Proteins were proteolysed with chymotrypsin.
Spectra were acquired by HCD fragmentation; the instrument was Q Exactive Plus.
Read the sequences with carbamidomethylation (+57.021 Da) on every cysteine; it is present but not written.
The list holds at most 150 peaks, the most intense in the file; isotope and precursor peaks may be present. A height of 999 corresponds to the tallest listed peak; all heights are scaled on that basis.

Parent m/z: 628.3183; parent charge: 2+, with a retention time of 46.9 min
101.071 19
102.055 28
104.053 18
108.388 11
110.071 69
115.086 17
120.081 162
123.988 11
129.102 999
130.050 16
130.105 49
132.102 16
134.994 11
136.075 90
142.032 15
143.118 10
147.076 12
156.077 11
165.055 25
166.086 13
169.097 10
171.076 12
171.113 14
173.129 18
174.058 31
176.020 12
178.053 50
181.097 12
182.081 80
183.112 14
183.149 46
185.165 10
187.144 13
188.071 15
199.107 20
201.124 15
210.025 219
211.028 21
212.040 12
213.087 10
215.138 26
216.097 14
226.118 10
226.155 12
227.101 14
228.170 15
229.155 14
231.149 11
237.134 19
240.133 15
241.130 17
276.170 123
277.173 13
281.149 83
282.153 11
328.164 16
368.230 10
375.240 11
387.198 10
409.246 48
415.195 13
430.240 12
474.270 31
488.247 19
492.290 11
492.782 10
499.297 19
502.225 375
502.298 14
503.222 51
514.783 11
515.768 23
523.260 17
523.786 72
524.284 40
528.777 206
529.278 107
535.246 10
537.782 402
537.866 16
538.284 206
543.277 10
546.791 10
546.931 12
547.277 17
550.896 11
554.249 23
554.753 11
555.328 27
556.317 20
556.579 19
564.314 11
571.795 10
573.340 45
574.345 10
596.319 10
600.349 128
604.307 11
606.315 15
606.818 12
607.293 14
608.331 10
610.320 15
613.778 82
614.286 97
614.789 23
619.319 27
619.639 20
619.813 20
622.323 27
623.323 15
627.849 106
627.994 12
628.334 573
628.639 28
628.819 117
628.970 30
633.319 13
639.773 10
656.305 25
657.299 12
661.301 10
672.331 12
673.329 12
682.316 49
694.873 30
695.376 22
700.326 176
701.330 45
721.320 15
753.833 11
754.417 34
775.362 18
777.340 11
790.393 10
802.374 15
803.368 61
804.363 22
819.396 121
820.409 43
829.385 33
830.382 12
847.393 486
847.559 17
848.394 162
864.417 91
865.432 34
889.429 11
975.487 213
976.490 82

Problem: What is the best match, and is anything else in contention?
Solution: {"TREDPTFKVY": "confident"}

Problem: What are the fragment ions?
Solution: imm. E = 102.055; imm. F = 120.081; imm. Y = 136.075; internal PT-CO = 171.113; internal PT-H2O = 181.097; y1 = 182.081; internal PT = 199.107; internal DP = 213.087; internal KV = 228.170; b2-NH3 = 241.130; internal FK = 276.170; internal FK iso1 = 277.173; y2 = 281.149; y2 iso1 = 282.153; internal FKV = 375.240; b3 = 387.198; y3 = 409.246; b7-H2O(2+) = 415.195; internal PTFK = 474.270; b8(2+) = 488.247; b4 = 502.225; b9-H2O(2+) = 528.777; b9-H2O(2+) iso1 = 529.278; b9(2+) = 537.782; b9(2+) iso1 = 538.284; y4 = 556.317; internal PTFKV = 573.340; internal PTFKV iso1 = 574.345; prec-H2O(2+) = 619.319; a6 = 672.331; b6-H2O = 682.316; b6 = 700.326; b6 iso1 = 701.330; y6 = 754.417; a7 = 819.396; b7-H2O = 829.385; b7-H2O iso1 = 830.382; b7 = 847.393; b7 iso1 = 848.394; b8 = 975.487; b8 iso1 = 976.490

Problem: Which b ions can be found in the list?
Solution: b3, b4, b6, b7, b8 and b9.

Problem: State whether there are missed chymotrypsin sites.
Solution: Yes; the enzyme missed 1, after F7.

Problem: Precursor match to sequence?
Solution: The calculated m/z is 628.3195, so the error is -1.9 ppm.